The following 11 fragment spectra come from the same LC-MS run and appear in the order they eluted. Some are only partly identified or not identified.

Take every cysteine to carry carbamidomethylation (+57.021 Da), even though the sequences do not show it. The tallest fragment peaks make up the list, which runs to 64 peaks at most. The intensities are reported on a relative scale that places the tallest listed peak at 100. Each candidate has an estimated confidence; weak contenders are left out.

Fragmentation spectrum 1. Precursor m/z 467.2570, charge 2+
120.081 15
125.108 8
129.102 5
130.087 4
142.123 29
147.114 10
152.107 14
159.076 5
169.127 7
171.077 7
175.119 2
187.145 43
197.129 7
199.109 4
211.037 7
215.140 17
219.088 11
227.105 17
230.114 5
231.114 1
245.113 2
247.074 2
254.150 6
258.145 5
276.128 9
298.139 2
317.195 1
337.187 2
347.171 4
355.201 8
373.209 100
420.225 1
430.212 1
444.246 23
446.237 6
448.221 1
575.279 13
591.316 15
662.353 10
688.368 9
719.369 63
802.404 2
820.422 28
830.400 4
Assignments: y1 +K (147.11) | y3 +PE (373.21) | y4 +A (444.25) | y5 +F (591.32) | y6 +A (662.35) | y7 +G (719.37) | y8 +T (820.42) | b2 +LT (215.14) | y1-H2O (129.10) | y1-NH3 (130.09) | y2-H2O (258.15) | y3-H2O (355.20) | y8-H2O (802.40) | b2-H2O (197.13) | b3-H2O (254.15) | a2 (187.15) | int TG (159.08) | int PE-CO (199.11) | int PE (227.11) | int TGA (230.11) | int APE (298.14) | int GAFA (347.17) | imm F (120.08)
Candidate sequences:
* LTGAFAPEK, 0.99

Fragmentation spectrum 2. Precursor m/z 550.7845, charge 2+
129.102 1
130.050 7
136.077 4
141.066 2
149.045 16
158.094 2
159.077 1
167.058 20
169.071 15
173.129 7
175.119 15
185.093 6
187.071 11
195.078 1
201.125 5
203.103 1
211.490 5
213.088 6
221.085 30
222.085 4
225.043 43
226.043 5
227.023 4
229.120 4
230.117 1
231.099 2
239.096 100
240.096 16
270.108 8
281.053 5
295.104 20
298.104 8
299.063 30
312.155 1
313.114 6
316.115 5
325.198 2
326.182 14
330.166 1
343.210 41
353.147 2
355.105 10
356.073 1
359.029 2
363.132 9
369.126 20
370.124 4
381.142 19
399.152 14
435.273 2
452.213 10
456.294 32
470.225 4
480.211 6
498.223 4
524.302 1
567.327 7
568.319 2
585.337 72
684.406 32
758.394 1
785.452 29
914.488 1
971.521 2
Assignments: y1 +R (175.12) | y3 +PA (343.21) | y4 +I (456.29) | y5 +E (585.34) | y6 +V (684.41) | y7 +T (785.45) | y8 +E (914.49) | y9 +G (971.52) | b2 +EG (187.07) | b3 +E (316.12) | y1-NH3 (158.09) | y3-H2O (325.20) | y3-NH3 (326.18) | y5-H2O (567.33) | b3-H2O (298.10) | b4-H2O (399.15) | b5-H2O (498.22) | a2 (159.08) | int ETV-H2O (312.16) | int ETV (330.17)
Candidate sequences:
* EGETVEIPAR, 0.99

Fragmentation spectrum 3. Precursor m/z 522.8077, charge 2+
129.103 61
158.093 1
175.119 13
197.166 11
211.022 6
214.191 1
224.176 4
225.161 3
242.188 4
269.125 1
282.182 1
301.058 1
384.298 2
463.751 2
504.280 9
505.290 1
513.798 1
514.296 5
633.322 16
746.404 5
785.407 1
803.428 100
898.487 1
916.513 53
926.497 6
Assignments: y1 +R (175.12) | y4 +SLE (504.28) | y5 +E (633.32) | y6 +I (746.40) | y7 +G (803.43) | y8 +L (916.51) | b2 +KL (242.19) | y1-NH3 (158.09) | b2-H2O (224.18) | b2-NH3 (225.16) | b3-NH3 (282.18) | a2 (214.19) | parent-H2O++ (513.80) | parent-NH3++ (514.30)
Candidate sequences:
* KLGIESLER, 0.99

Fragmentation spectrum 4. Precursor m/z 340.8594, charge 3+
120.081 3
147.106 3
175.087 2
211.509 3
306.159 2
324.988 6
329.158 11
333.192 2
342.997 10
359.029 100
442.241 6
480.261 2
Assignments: y2 +WK (333.19) | y3 +F (480.26) | b3 +RGD (329.16) | b4 +L (442.24) | imm F (120.08)
Candidate sequences:
* RGDLVFWK, 0.99

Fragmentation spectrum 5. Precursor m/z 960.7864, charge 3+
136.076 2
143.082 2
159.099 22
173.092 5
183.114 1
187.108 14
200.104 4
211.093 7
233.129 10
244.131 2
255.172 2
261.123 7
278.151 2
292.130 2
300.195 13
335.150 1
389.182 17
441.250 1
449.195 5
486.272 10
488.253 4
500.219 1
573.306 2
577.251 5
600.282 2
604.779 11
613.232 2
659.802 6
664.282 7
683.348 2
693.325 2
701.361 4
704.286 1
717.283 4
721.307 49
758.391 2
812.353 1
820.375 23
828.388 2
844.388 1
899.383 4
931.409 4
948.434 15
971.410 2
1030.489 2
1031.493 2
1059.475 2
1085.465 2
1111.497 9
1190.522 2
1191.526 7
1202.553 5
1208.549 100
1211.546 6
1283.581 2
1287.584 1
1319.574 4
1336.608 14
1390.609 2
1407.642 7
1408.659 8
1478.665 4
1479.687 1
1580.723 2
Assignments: y2 +CR (335.15) | y3 +N (449.20) | y4 +Q (577.25) | y5 +S (664.28) | y6 +G (721.31) | y7 +V (820.38) | y8 +Q (948.43) | y9 +Y (1111.50) | y10 +P (1208.55) | y10++ (604.78) | y11 +Q (1336.61) | y12 +A (1407.64) | b2 +SV (187.11) | b3 +L (300.20) | b4 +W (486.27) | b5 +S (573.31) | b7 +GA (701.36) | b8 +G (758.39) | b11 +SNA (1030.49) | b13 +GD (1202.55) | y6-NH3 (704.29) | y8-NH3 (931.41) | y10-NH3 (1191.53) | y11-NH3 (1319.57) | y11-H2O++ (659.80) | y12-NH3 (1390.61) | b7-H2O (683.35) | int AA (143.08) | int TA (173.09) | int AQ (200.10) | int PY-CO (233.13) | int TAA (244.13) | int PY (261.12) | int YQ (292.13) | int QPY (389.18) | int PYQV (488.25) | imm Y (136.08) | b11 isotope (1031.49)
Candidate sequences:
* SVLWSGAGSNAGDVTAAQPYQVGSQNCR, 0.99

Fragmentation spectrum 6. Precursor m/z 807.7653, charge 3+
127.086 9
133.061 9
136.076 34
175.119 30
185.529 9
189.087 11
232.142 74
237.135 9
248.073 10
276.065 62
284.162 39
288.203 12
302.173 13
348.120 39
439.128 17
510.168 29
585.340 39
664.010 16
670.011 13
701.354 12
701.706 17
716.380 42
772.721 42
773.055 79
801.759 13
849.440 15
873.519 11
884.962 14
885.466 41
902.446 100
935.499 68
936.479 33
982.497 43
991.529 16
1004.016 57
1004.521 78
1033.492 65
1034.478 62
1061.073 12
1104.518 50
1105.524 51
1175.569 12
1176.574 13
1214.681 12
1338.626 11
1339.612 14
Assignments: y1 +R (175.12) | y2 +G (232.14) | y16++ (849.44) | y17++ +A (884.96) | y18++ +T (935.50) | y19++ +H (1004.02) | b2 +ST (189.09) | b3 +L (302.17) | b3-H2O (284.16) | parent-H2O+++ (801.76) | y19++ isotope (1004.52)
Candidate sequences:
* STLLHTAGLLERPDSGDVVLDGR, 0.90
Looks chimeric with: DCYAAMGEMPAELR, charge 2, m/z 807.34; its peaks: b2 (276.07) | y2 (288.20) | b3 (439.13) | b4 (510.17) | y6 (716.38) | y8 (902.45) | y10 (1104.52) | y12 (1338.63)

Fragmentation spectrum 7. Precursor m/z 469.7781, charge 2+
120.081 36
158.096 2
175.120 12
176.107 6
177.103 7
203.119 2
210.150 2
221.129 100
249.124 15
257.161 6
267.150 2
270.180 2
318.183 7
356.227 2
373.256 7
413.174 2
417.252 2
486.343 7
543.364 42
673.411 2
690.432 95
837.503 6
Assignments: y1 +R (175.12) | y3 +VV (373.26) | y4 +L (486.34) | y5 +G (543.36) | y6 +F (690.43) | y7 +F (837.50) | b2 +TF (249.12) | y1-NH3 (158.10) | y2-NH3 (257.16) | y3-NH3 (356.23) | y6-NH3 (673.41) | a2 (221.13) | int GLV (270.18) | int FGL (318.18) | int FGLV (417.25) | imm F (120.08)
Candidate sequences:
* TFFGLVVR, 0.99

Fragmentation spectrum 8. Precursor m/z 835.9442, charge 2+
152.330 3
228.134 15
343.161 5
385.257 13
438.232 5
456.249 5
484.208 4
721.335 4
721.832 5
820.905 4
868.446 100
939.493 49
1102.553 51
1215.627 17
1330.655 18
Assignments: y3 +PLR (385.26) | y8 (868.45) | y9 +A (939.49) | y10 +Y (1102.55) | y11 +L (1215.63) | y12 +D (1330.66) | b3 +GGI (228.13) | b5 +LD (456.25) | b5-H2O (438.23) | int PGAEE (484.21)
Candidate sequences:
* GGILDLYAPGAEEPLR, 0.90

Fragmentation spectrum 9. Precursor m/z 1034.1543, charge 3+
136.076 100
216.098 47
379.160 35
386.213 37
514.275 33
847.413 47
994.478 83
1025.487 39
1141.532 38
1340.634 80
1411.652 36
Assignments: y3 +PNR (386.21) | y4 +Q (514.28) | y7 +GFE (847.41) | y8 +F (994.48) | y9 +F (1141.53) | y11 +AQ (1340.63) | y12 +A (1411.65) | b2 +NT (216.10) | b3 +Y (379.16) | imm Y (136.08)
Candidate sequences:
* NTYITTEVGQHQMWAAQFFGFEQPNR, 0.90

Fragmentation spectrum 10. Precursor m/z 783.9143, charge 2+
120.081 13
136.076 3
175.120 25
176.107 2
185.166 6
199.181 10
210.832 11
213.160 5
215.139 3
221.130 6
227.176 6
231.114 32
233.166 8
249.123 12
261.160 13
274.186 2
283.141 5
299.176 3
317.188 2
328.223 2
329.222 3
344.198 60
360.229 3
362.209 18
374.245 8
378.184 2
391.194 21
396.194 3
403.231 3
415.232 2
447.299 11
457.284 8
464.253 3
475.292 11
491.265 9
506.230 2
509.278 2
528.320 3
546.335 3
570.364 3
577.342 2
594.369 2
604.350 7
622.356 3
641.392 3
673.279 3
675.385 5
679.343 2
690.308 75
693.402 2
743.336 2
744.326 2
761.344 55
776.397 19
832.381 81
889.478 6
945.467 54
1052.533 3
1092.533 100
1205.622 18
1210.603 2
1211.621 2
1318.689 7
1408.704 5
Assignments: y1 +R (175.12) | y3 +TD (391.19) | y6 +PSD (690.31) | y7 +A (761.34) | y8 +A (832.38) | y9 +L (945.47) | y10 +F (1092.53) | y11 +I (1205.62) | y12 +L (1318.69) | b2 +FT (249.12) | b3 +L (362.21) | b4 +I (475.29) | b5 +F (622.36) | y6-NH3 (673.28) | y7-H2O (743.34) | y7-NH3 (744.33) | b2-H2O (231.11) | b3-H2O (344.20) | b4-H2O (457.28) | b5-H2O (604.35) | a2 (221.13) | a4 (447.30) | a5 (594.37) | int LI-CO (199.18) | int TL (215.14) | int LI (227.18) | int IF-CO (233.17) | int IF (261.16) | int TLI (328.22) | int LIF (374.25) | imm F (120.08)
Candidate sequences:
* FTLIFLAAPSDTDR, 0.99
Looks chimeric with: IVFIANPANPTGTYLPFEEVR, charge 3, m/z 783.42; its peaks: b2 (213.16) | y2 (274.19) | b3 (360.23) | y3 (403.23) | y5 (679.34) | y6 (776.40) | y7 (889.48)

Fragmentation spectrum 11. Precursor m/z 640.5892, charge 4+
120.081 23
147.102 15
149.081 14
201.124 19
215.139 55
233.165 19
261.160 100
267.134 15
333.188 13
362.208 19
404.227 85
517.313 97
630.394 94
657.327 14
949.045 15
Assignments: y3 +TGR (333.19) | y4 +A (404.23) | y5 +I (517.31) | y6 +L (630.39) | b2 +VT (201.12) | b13-H2O++ (657.33) | int TL (215.14) | imm F (120.08)
Candidate sequences:
* VTFEPVKGGDAETLEADAVLIATGR, 0.60
* other, 0.40

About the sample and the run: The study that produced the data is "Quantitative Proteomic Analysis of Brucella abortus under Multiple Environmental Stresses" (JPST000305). The sample is from Brucella abortus. Experimental condition: strain: 104-M; material: cells. Proteins were digested with trypsin. Spectra from Q Exactive.